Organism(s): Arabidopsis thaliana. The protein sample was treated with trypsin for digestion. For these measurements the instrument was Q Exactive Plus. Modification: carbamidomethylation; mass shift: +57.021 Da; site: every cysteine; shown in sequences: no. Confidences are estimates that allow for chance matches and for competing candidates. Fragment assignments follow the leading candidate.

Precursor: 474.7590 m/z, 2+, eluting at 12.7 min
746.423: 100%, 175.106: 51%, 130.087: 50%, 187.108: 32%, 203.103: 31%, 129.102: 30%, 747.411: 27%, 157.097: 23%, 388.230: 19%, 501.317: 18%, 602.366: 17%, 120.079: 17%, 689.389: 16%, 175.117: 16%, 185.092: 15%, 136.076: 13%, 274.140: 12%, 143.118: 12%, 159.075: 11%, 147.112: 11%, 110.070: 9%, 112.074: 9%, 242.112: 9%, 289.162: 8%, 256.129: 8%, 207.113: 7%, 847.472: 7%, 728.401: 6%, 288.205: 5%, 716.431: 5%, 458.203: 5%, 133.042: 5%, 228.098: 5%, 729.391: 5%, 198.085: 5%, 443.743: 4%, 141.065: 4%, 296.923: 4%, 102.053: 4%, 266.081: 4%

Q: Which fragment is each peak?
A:
175.117,y1
289.162,y2
388.230,y3
501.317,y4
602.366,y5
689.389,y6
746.423,y7
847.472,y8
203.103,b2
728.401,y7-H2O
729.391,y7-NH3
185.092,b2-H2O
242.112,b3-H2O
175.106,a2
141.065,internal TG-H2O
159.075,internal TG

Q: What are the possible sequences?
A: TTGSTLVNR (very high)

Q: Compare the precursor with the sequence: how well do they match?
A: The error is -0.2 ppm, given a calculated m/z of 474.7591.